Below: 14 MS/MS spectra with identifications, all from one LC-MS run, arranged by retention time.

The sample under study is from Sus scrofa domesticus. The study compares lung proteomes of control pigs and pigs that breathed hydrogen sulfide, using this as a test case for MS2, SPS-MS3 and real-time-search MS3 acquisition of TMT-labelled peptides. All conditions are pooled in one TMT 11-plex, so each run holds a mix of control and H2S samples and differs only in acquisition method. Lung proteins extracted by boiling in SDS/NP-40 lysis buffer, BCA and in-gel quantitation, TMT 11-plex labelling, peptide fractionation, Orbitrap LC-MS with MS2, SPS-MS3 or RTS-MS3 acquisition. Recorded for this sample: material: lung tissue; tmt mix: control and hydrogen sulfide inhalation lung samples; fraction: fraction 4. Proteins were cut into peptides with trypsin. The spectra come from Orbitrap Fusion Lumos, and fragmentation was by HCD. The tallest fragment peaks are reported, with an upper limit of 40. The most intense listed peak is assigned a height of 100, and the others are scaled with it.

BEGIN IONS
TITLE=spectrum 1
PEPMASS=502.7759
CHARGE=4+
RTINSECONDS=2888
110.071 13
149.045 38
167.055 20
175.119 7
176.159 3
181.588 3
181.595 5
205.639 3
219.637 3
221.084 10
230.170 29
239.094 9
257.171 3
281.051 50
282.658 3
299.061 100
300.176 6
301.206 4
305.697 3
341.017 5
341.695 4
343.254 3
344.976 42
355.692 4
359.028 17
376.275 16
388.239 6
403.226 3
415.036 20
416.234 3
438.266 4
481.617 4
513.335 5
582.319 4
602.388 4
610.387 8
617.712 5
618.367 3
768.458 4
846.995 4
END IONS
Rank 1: (+229.16)-AHSGQVTC(+57.02)VAASPHK(+229.16)
Posterior probability: 0.99
Identified fragments:
whole tag: 230.17
y1: 376.28
H immonium: 110.07
y3: 610.39
y2: 513.34
b4: 582.32
b2: 438.27
b5++: 355.69
y5: 768.46
b1: 301.21
y3++: 305.70
b2++: 219.64
b4-H2O++: 282.66
y2++: 257.17

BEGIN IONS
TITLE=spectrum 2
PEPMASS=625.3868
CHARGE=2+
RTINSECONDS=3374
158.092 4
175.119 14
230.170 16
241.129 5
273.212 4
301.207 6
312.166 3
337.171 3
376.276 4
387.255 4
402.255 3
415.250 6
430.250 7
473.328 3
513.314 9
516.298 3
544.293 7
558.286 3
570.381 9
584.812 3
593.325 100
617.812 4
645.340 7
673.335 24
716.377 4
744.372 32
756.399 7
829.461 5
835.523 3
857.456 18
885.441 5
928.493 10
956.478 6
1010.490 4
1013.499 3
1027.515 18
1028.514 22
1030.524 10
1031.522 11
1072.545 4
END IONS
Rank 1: (+229.16)-GQPPAPPK(+229.16)
Posterior probability: 0.90
Identified fragments:
whole tag: 230.17
y3: 570.38
b2: 415.25
y1: 376.28
a2: 387.26
y2: 473.33
y6: 835.52
Further peaks fit a co-eluting peptide: (+229.16)-AENEALAM(+15.99)R (2+), giving y1 175.12, b2 430.25, b3 544.29, b4 673.34, b5 744.37, b6 857.46, b7 928.49

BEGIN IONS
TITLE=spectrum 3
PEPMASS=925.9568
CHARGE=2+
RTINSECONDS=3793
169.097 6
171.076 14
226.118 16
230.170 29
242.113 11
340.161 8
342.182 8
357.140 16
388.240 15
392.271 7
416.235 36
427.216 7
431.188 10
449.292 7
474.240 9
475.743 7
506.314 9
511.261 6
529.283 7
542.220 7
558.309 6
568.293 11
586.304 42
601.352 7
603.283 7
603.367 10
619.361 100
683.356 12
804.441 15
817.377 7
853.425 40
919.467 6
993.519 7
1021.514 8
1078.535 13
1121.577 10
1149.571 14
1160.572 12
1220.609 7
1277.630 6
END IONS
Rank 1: (+229.16)-EDEVDGDEQTQK(+229.16)
Posterior probability: 0.90
Identified fragments:
whole tag: 230.17
y8: 1149.57
b2: 474.24
b3: 603.28
b5: 817.38

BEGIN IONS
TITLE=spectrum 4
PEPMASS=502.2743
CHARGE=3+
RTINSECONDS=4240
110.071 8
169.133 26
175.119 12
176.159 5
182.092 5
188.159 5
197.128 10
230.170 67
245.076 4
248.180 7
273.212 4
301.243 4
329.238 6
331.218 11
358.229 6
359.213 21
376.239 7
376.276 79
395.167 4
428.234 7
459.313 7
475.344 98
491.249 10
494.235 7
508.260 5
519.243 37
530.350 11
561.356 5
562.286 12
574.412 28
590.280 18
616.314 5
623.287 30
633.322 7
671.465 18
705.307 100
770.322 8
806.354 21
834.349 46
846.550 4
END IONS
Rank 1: (+229.16)-EC(+57.02)ADEPVVK(+229.16)
Posterior probability: 0.99
Identified fragments:
b4: 705.31
y2: 475.34
y1: 376.28
whole tag: 230.17
b5: 834.35
b2: 519.24
y3: 574.41
int(PV-CO): 169.13
b1: 359.21
a5: 806.35
b3: 590.28
y4: 671.47
a3: 562.29
a1: 331.22
a2: 491.25
int(PV): 197.13
int(DE): 245.08

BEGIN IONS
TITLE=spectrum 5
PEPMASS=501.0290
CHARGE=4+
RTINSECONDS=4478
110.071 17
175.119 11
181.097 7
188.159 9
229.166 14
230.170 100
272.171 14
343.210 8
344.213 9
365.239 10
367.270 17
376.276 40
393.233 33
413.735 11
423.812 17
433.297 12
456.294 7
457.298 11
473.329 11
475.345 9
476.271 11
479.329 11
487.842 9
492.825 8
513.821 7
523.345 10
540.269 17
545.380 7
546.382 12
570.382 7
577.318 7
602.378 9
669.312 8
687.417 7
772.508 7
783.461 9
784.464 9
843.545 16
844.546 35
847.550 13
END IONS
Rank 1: (+229.16)-YM(+15.99)EENDQLK(+229.16)K(+229.16)
Posterior probability: 0.99
Identified fragments:
whole tag: 230.17
y1: 376.28
b1: 393.23
y2++: 367.27
b2: 540.27
y3++: 423.81
b2-CH4SO: 476.27
y4-NH3++: 479.33
a1: 365.24
y4++: 487.84
y6++: 602.38
b3: 669.31

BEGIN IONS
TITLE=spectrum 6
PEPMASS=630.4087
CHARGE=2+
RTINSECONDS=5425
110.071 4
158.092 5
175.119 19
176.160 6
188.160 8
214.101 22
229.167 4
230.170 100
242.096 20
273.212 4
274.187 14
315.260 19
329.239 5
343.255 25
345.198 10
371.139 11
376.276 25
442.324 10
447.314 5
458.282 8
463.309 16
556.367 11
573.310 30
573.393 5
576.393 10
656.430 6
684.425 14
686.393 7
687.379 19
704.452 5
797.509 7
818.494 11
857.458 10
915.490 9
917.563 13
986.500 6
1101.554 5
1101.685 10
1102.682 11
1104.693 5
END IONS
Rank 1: (+229.16)-IVNQLSK(+229.16)
Posterior probability: 0.99
Identified fragments:
whole tag: 230.17
b1: 343.26
y1: 376.28
a1: 315.26
y2: 463.31
b4: 684.43
y6: 917.56
y5: 818.49
b3: 556.37
y3: 576.39
b2: 442.32
b5: 797.51
a4: 656.43
y4: 704.45

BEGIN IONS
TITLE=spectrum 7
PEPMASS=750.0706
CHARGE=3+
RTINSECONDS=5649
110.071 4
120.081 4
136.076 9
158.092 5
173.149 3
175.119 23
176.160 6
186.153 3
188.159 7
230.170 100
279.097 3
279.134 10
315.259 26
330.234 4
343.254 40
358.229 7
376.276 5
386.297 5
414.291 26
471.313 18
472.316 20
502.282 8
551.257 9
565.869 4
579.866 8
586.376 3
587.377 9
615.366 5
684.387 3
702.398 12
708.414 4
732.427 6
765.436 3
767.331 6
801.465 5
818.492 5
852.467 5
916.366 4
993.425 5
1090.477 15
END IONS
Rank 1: (+229.16)-QGSLSVK(+229.16)PPESEGFGDR
Posterior probability: 0.99
Identified fragments:
whole tag: 230.17
y1: 175.12
y10: 1090.48
b5: 702.40
y5: 551.26
b3: 502.28
b7++: 579.87
b1: 358.23
y7: 767.33
y1-NH3: 158.09
y9: 993.43
b6: 801.47
b4: 615.37
a1: 330.23
F immonium: 120.08
b5-H2O: 684.39

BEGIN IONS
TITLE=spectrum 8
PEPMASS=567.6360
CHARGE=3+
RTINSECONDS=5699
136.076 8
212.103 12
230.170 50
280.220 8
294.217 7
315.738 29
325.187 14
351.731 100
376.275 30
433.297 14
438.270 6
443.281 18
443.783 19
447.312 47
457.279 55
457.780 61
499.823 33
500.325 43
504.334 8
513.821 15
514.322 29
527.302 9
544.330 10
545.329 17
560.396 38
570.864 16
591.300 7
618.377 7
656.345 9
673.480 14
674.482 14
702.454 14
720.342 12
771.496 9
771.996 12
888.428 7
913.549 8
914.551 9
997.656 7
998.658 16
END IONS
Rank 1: (+229.16)-M(+15.99)VDEYSLNAGK(+229.16)
Posterior probability: 0.90
Identified fragments:
whole tag: 230.17
y1: 376.28
y2: 433.30
b4: 720.34
b3-CH4SO: 527.30
b4-CH4SO: 656.35
y3: 504.33
Y immonium: 136.08
b3: 591.30
y4: 618.38
Further peaks fit a co-eluting peptide: (+229.16)-K(+229.16)DPNIIIAK(+229.16) (3+), giving y2 447.31, y3 560.40, y4 673.48, b2 702.45, b4 913.55, y7 997.66

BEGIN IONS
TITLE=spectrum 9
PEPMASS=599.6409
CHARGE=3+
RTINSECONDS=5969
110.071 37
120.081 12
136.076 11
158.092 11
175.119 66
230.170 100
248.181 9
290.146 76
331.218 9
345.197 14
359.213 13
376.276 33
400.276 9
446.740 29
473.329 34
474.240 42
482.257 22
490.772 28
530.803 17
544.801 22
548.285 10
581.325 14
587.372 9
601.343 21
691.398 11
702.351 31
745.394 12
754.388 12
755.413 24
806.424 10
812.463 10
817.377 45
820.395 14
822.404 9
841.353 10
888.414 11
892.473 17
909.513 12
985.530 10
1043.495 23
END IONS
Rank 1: (+229.16)-EDLDDAFK(+229.16)DDR
Posterior probability: 0.99
Identified fragments:
whole tag: 230.17
y2: 290.15
y1: 175.12
b5: 817.38
b2: 474.24
b4: 702.35
y5-NH3++: 446.74
y6++: 490.77
y6-NH3++: 482.26
y5-NH3: 892.47
b1: 359.21
F immonium: 120.08
b9++: 754.39
int(DAFK(+229.16)): 691.40
b6: 888.41
y1-NH3: 158.09
y7++: 548.29
a1: 331.22
Further peaks fit a co-eluting peptide: (+229.16)-DHVYLQLHHLPPEQLAVR (4+), giving b3 581.33, y7 812.46, y8 909.51, b6 985.53

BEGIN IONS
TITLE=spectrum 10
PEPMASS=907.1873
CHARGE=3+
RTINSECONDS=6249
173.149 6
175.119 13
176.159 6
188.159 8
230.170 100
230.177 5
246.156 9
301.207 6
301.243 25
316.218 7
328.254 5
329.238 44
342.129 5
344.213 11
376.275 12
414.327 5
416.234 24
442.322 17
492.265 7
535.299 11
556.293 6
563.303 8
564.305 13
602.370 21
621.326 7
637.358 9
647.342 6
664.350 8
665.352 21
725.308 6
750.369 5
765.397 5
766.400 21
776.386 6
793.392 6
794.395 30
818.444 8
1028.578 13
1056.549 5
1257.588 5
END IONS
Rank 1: (+229.16)-VIPPPGQTEDAK(+229.16)PISEPEK(+229.16)
Posterior probability: 0.90
Identified fragments:
whole tag: 230.17
b1: 329.24
a1: 301.24
y3: 602.37
b2: 442.32
y7: 1028.58
y1: 376.28
y5: 818.44
a2: 414.33

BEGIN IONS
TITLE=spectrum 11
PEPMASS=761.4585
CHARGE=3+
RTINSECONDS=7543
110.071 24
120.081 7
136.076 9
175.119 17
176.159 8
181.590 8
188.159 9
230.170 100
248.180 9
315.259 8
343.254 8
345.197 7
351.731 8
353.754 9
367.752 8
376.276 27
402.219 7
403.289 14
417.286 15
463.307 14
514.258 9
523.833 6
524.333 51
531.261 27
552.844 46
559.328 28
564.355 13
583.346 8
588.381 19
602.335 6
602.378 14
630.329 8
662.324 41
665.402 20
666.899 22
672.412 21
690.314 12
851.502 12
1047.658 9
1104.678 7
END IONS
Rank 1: (+229.16)-K(+229.16)FVVDGVEVSVTTSK(+229.16)
Posterior probability: 0.99
Identified fragments:
whole tag: 230.17
b5++: 524.33
b6++: 552.84
y1: 376.28
b8++: 666.90
y4: 665.40
b3++: 417.29
y2: 463.31
b7++: 602.38
y3: 564.36
y6: 851.50
b5: 1047.66
b2++: 367.75
b6: 1104.68
F immonium: 120.08

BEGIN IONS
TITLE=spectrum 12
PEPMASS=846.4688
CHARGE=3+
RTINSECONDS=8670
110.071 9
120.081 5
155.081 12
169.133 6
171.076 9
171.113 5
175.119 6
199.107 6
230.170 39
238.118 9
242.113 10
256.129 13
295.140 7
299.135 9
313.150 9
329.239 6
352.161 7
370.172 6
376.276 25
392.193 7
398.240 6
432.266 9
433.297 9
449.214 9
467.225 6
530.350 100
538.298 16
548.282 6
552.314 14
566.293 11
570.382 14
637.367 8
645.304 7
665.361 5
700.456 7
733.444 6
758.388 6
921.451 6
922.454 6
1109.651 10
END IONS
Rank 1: (+42.01)-AGAGPTPGLPGTGGPVVPGPGTGIPGK(+229.16)
Posterior probability: 0.90
Identified fragments:
y3: 530.35
whole tag: 230.17
y1: 376.28
int(GPT): 256.13
b3: 242.11
y10: 1109.65
y2: 433.30
int(GPT-H2O): 238.12
b4: 299.14
b2: 171.08
int(PGTG): 313.15
y5: 700.46
int(PGTGGP): 467.23
int(PGTGG): 370.17

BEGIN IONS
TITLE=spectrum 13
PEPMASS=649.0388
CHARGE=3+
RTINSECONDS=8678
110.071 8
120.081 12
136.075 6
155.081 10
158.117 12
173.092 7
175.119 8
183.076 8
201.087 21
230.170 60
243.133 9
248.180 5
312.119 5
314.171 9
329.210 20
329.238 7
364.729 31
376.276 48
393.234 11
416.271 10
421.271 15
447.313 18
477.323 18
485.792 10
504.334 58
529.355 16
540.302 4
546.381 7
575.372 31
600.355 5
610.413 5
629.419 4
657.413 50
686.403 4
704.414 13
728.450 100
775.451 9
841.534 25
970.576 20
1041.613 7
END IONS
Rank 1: (+229.16)-VSLQALEAEAEAGAK(+229.16)
Posterior probability: 0.99
Identified fragments:
b5: 728.45
whole tag: 230.17
y3: 504.33
b4: 657.41
y1: 376.28
y4: 575.37
b6: 841.53
int(EA): 201.09
b7: 970.58
y2: 447.31
b3: 529.36
y5: 704.41
b2: 416.27
y6: 775.45
int(LE): 243.13
int(ALE): 314.17
int(EA-H2O): 183.08
int(EA-CO): 173.09
b1: 329.24
b8: 1041.61
y5-H2O: 686.40
a4: 629.42

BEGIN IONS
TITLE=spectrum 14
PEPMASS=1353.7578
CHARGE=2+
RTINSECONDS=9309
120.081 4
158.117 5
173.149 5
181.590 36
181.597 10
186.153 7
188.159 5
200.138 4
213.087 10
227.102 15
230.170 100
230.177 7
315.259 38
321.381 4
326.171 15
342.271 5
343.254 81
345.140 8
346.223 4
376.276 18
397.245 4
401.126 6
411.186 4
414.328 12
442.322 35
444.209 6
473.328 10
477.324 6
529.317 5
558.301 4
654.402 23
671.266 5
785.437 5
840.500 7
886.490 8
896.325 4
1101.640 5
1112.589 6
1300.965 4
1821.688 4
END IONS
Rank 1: (+229.16)-LVPDMTPEVVSEQVISYLTK(+229.16)
Posterior probability: 0.90
Identified fragments:
whole tag: 230.17
b1: 343.25
a1: 315.26
b2: 442.32
b4: 654.40
y1: 376.28
int(PE): 227.10
int(PEV): 326.17
a2: 414.33
int(PD): 213.09
b6: 886.49
int(SEQ): 345.14
y5: 840.50
b8: 1112.59
int(VSEQ): 444.21
y2: 477.32
int(PDMTPE): 671.27
b5: 785.44